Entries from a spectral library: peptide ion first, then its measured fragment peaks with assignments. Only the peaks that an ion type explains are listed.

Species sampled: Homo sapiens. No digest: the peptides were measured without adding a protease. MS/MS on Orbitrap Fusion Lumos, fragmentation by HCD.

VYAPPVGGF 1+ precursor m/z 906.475
120.080, 2% <immonium F>
136.076, 5% <immonium Y>
169.098, 3% <int(AP)>
223.108, 4% <y(2)>
263.141, 4% <b(2)>
294.181, 6% <int(PPV)>
476.249, 9% <y(5)>
573.303, 100% <y(6)>
644.346, 6% <y(7)>
Confidence: 95%

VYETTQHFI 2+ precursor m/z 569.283
110.071, 14% <immonium H>
114.092, 5% <y(1)-H2O>
120.081, 25% <immonium F>
132.102, 7% <y(1)>
136.076, 87% <immonium Y>
235.144, 100% <a(2)>
263.139, 34% <b(2)>
265.119, 13% <int(YE-CO)>
285.135, 8% <int(HF)>
293.114, 7% <int(YE)>
416.228, 23% <y(3)>
468.222, 9% <int(TTQH)>
645.338, 7% <y(5)>
746.381, 23% <y(6)>
857.415, 24% <y(7)-H2O>
875.425, 48% <y(7)>
1038.492, 23% <y(8)>
Confidence: 99%

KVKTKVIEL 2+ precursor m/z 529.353
132.102, 9% <y(1)>
228.171, 19% <b(2)>
243.134, 95% <y(2)-H2O>
261.145, 18% <y(2)>
356.266, 7% <b(3)>
374.228, 11% <y(3)>
390.772, 13% <b(7)-NH3^2>
399.283, 20% <b(7)^2>
415.770, 8% <y(7)^2>
454.799, 17% <b(8)-H2O^2>
457.314, 7% <b(4)>
463.806, 84% <b(8)^2>
520.349, 24% <precursor-H2O^2>
520.842, 41% <precursor-NH3^2>
585.412, 8% <b(5)>
601.393, 9% <y(5)>
666.468, 14% <b(6)-H2O>
684.478, 21% <b(6)>
702.440, 27% <y(6)>
779.553, 8% <b(7)-H2O>
797.562, 65% <b(7)>
812.523, 10% <y(7)-H2O>
830.536, 100% <y(7)>
926.603, 10% <b(8)>
929.604, 44% <y(8)>
Confidence: 99%

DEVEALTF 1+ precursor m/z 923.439
166.087, 6% <y(1)>
185.129, 9% <int(AL)>
201.087, 13% <int(EA)>
215.139, 13% <int(LT)>
217.082, 16% <a(2)>
229.118, 37% <int(EV)>
245.077, 100% <b(2)>
267.134, 15% <y(2)>
286.176, 6% <int(ALT)>
300.155, 39% <int(VEA)>
314.170, 5% <int(EAL)>
340.150, 8% <int(EVE-H2O)>
344.145, 64% <b(3)>
358.161, 8% <int(EVE)>
362.207, 9% <y(3)-H2O>
429.198, 14% <int(EVEA)>
433.245, 11% <y(4)-H2O>
445.190, 9% <a(4)>
455.177, 8% <b(4)-H2O>
473.187, 40% <b(4)>
516.231, 12% <a(5)>
526.216, 11% <b(5)-H2O>
544.225, 33% <b(5)>
562.287, 6% <y(5)-H2O>
Confidence: 99%

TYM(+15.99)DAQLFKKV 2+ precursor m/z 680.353
120.081, 5% <immonium F>
136.076, 17% <immonium Y>
237.123, 100% <a(2)>
242.151, 3% <int(QL)>
246.182, 26% <y(2)>
257.197, 11% <int(KK)>
263.070, 9% <int(M(+15.99)D)>
265.118, 19% <b(2)>
276.172, 5% <int(FK)>
311.106, 5% <int(YM(+15.99))>
334.108, 4% <int(M(+15.99)DA)>
374.276, 16% <y(3)>
412.154, 7% <b(3)>
426.132, 4% <int(YM(+15.99)D)>
428.213, 6% <int(DAQL)>
462.166, 4% <int(M(+15.99)DAQ)>
517.354, 4% <int(LFKK)>
521.343, 13% <y(4)>
527.180, 5% <b(4)>
539.293, 4% <y(9)-H2O^2>
548.298, 16% <y(9)^2>
580.207, 7% <b(5)-H2O>
597.831, 9% <y(10)-CH4SO^2>
598.219, 6% <b(5)>
629.829, 15% <y(10)^2>
634.429, 10% <y(5)>
648.353, 38% <precursor-CH4SO^2>
662.279, 4% <b(6)-CH4SO>
671.845, 7% <precursor-NH3^2>
745.461, 4% <y(6)-NH3>
762.489, 7% <y(6)>
833.525, 15% <y(7)>
839.363, 6% <b(7)>
948.553, 26% <y(8)>
1031.587, 28% <y(9)-CH4SO>
1095.587, 34% <y(9)>
Confidence: 99%

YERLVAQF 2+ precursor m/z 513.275
120.081, 36% <immonium F>
136.076, 34% <immonium Y>
166.086, 59% <y(1)>
171.113, 15% <int(VA)>
200.103, 19% <int(AQ)>
265.118, 8% <a(2)>
276.134, 18% <y(2)-H2O>
277.118, 33% <y(2)-NH3>
293.113, 3% <b(2)>
294.145, 6% <y(2)>
331.188, 5% <b(5)^2>
348.155, 13% <y(3)-NH3>
366.705, 6% <b(6)^2>
430.735, 3% <b(7)^2>
449.214, 14% <b(3)>
534.303, 6% <a(4)>
562.298, 22% <b(4)>
633.375, 30% <a(5)>
661.367, 75% <b(5)>
704.409, 24% <a(6)>
716.408, 7% <y(6)-NH3>
732.404, 100% <b(6)>
832.469, 17% <a(7)>
845.450, 7% <y(7)-NH3>
860.462, 77% <b(7)>
Confidence: 99%